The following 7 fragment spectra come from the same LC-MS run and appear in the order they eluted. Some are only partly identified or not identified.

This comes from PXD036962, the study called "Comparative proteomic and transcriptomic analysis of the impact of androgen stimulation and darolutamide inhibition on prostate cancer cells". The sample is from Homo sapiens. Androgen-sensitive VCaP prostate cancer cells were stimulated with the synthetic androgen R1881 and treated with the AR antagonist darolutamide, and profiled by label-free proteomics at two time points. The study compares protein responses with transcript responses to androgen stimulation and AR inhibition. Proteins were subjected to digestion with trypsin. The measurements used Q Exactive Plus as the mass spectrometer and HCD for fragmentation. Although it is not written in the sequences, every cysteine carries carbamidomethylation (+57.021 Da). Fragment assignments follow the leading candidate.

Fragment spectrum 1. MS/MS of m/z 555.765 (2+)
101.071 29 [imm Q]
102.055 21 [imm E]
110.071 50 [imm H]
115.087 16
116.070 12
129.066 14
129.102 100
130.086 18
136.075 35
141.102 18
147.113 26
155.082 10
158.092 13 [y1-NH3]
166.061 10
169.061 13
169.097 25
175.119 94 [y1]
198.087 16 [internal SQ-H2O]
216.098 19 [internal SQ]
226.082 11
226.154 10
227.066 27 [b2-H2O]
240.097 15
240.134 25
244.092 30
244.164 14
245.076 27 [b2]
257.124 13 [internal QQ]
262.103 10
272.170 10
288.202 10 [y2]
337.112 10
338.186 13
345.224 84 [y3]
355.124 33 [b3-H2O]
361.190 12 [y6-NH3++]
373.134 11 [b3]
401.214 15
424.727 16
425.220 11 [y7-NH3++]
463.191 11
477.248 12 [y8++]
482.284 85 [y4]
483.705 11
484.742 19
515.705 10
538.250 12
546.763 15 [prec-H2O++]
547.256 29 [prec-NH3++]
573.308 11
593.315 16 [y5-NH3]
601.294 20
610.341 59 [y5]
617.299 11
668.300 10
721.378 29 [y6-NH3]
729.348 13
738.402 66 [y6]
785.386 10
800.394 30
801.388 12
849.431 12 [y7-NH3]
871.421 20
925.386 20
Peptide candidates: {"(fo)-ESQQQHGLR": "very likely"}
Modifications: formylation on the N-terminus | Calculated monoisotopic mass: 1109.5214 Da | Matched intensity: 53% | Bonds covered: 8 of 8 | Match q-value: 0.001 | Source protein: Signal recognition particle subunit SRP68 (SRP68, Q9UHB9) | Protein positions: 68-76 | Precursor neutral mass: 1109.515 Da

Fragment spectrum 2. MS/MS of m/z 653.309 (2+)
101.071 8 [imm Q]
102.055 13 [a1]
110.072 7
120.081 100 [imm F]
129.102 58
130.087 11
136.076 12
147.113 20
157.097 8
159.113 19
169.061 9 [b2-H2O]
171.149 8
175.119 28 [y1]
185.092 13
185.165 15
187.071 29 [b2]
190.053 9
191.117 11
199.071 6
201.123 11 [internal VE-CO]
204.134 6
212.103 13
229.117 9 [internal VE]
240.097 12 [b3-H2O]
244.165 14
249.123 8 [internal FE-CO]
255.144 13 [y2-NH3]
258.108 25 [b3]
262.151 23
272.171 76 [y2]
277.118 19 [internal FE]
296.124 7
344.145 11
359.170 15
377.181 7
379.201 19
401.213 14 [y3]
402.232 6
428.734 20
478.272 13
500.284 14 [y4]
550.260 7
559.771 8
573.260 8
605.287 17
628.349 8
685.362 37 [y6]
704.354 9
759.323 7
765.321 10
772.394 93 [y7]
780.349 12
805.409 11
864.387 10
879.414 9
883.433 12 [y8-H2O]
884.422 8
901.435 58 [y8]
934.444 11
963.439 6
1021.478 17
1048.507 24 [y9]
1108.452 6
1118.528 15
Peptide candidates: {"EGAFESGQVEPR": "near certain"}
Modifications: none | Calculated monoisotopic mass: 1304.5997 Da | Matched intensity: 54% | Bonds covered: 9 of 11 | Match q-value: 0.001 | Source protein: High affinity cGMP-specific 3',5'-cyclic phosphodiesterase 9A (PDE9A, O76083) | Protein positions: 120-131 | Precursor neutral mass: 1304.603 Da

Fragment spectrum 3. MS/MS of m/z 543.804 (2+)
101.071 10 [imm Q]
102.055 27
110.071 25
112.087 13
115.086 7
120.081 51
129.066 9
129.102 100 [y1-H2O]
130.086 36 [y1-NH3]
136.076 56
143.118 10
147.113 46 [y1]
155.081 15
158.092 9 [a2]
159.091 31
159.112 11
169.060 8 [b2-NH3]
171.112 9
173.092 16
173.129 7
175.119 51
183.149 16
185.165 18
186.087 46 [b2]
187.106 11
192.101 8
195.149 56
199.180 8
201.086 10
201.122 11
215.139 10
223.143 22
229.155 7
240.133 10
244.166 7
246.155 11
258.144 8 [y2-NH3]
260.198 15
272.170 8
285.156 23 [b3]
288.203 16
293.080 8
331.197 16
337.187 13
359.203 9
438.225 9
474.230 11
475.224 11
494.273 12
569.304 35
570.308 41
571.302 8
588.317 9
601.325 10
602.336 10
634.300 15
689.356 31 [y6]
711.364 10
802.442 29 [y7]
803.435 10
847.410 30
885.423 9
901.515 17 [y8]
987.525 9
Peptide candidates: {"NAVIGN(deam)NKQK": "long shot", "NAVIGNN(deam)KQK": "long shot", "NAVIGNNKQ(deam)K": "long shot"}
Positional isomers that this scan does not fully resolve.
Source protein: Armadillo repeat-containing protein 8 (ARMC8, Q8IUR7) | Protein positions: 45-54 | Precursor neutral mass: 1085.593 Da

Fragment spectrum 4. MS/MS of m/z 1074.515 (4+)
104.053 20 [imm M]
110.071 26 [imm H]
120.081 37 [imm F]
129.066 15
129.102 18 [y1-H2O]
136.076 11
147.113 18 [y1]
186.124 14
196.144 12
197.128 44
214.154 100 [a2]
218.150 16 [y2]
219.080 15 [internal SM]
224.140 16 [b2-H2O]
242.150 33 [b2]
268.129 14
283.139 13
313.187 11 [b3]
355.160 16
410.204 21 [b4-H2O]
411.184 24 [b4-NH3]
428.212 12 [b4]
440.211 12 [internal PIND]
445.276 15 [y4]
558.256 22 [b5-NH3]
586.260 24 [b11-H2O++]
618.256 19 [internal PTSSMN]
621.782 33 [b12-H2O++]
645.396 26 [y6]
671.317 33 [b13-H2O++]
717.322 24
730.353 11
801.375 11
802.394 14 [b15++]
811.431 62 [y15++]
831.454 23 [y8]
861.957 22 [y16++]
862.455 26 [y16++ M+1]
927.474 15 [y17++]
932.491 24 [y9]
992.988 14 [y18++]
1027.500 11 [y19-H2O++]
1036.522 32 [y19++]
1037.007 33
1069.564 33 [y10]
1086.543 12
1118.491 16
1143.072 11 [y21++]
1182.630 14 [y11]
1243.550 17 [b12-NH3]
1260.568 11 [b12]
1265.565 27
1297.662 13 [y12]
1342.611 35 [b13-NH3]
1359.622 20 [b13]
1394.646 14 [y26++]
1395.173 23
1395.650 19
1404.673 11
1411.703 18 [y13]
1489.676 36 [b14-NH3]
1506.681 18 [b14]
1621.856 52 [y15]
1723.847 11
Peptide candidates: {"QIADFMASTSHAVFPTSSMNVSMMTPINDLHTADSLNLAK selected as M+1": "very likely"}
Modifications: none | Calculated monoisotopic mass: 4293.0214 Da | Matched intensity: 76% | Bonds covered: 23 of 39 | Source protein: Beta-adducin (ADD2, P35612) | Protein positions: 89-128 | Precursor neutral mass: 4294.031 Da (M+1 peak)

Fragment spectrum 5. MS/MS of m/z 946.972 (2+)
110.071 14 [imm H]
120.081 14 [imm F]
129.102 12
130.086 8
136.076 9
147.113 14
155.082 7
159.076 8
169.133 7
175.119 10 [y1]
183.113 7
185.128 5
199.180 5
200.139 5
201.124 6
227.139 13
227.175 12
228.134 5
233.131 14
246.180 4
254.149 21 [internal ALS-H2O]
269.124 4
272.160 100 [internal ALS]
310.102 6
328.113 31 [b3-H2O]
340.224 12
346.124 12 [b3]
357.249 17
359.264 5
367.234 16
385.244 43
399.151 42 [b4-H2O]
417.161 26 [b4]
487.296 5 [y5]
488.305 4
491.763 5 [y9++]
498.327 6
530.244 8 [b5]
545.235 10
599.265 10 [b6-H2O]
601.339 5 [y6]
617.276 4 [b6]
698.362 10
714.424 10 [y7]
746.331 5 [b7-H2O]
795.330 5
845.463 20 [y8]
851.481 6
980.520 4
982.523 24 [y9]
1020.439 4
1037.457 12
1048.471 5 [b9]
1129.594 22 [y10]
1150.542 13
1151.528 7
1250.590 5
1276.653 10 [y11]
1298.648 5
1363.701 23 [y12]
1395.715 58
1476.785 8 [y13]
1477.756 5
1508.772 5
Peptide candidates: {"(fo)-DTTALSFFHMLNGAALR": "likely", "DTT(fo)ALSFFHMLNGAALR": "long shot", "DT(fo)TALSFFHMLNGAALR": "long shot"}
Positional isomers that this scan does not fully resolve.
Source protein: Leucine-rich PPR motif-containing protein, mitochondrial (LRPPRC, P42704) | Protein positions: 783-799 | Precursor neutral mass: 1891.929 Da

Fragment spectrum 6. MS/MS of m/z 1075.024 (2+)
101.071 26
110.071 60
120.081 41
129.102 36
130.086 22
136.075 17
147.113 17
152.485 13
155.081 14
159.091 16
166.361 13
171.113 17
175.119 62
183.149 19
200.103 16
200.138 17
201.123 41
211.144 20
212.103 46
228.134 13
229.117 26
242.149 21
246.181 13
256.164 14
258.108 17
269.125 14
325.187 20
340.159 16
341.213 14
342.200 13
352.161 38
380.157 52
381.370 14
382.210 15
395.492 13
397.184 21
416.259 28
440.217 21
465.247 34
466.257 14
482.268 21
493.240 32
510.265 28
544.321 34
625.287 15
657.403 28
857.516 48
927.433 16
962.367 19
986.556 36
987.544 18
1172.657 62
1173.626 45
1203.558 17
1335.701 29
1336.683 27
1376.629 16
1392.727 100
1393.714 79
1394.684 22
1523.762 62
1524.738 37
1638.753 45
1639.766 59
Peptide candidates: no peptide assigned
Precursor neutral mass: 2148.033 Da

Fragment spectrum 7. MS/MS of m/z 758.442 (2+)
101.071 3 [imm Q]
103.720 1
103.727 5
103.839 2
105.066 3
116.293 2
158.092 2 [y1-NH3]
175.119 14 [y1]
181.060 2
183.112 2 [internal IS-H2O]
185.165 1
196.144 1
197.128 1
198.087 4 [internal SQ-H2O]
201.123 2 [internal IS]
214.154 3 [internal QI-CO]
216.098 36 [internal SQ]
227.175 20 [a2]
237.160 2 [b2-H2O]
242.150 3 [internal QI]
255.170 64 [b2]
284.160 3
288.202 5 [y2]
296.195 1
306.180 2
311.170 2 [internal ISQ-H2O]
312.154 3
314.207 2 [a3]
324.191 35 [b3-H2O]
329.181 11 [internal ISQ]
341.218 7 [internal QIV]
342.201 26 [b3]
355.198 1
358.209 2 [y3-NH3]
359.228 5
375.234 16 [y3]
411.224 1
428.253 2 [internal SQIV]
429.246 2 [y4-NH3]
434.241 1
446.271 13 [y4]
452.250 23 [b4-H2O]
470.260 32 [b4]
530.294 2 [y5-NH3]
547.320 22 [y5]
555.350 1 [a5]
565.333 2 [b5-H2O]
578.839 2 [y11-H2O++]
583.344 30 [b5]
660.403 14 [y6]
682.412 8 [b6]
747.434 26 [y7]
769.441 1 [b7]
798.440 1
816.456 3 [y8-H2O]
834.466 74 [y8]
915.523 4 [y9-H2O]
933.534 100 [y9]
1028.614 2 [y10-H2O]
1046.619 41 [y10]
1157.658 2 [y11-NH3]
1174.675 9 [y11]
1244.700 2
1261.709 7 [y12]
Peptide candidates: {"(fo)-LISQIVSSITASLR": "very likely"}
Modifications: formylation on the N-terminus | Calculated monoisotopic mass: 1514.8668 Da | Matched intensity: 94% | Bonds covered: 12 of 13 | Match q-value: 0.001 | Precursor neutral mass: 1514.869 Da